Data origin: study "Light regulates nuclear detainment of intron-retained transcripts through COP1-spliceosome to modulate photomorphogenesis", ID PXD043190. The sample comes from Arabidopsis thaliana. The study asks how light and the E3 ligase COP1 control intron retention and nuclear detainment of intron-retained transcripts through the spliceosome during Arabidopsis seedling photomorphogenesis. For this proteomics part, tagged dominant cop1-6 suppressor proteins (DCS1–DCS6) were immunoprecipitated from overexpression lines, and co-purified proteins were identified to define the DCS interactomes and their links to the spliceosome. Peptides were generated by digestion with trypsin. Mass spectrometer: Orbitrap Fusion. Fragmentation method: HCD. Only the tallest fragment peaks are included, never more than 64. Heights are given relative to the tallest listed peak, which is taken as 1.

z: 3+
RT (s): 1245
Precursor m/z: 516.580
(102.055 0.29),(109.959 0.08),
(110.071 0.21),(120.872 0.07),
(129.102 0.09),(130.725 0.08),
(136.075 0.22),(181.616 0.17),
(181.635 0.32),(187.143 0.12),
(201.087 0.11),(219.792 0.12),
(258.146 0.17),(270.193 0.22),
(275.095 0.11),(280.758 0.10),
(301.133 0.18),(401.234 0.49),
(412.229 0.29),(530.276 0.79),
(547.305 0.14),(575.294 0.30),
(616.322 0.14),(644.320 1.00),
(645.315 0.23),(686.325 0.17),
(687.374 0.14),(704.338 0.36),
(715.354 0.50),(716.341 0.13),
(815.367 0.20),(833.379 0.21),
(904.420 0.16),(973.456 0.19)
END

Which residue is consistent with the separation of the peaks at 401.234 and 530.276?
The residue mass of glutamate (E) is 129.043, which matches the gap of 129.042.

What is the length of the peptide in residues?
Peptide length = 12 residues.

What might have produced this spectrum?
RLMENAEEYHQK 99%

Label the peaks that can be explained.
y3 = 412.23, y4 = 575.29, y5 = 704.34, y6 = 833.38, y7 = 904.42, b2 = 270.19, b3 = 401.23, b4 = 530.28, b5 = 644.32, b6 = 715.35, y1-18 = 129.10, y2-17 = 258.15, y5-18 = 686.33, y6-18 = 815.37, a5 = 616.32, internal AE = 201.09, internal YH = 301.13, E immonium = 102.06, H immonium = 110.07, Y immonium = 136.08

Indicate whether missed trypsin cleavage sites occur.
1 skipped, after R1.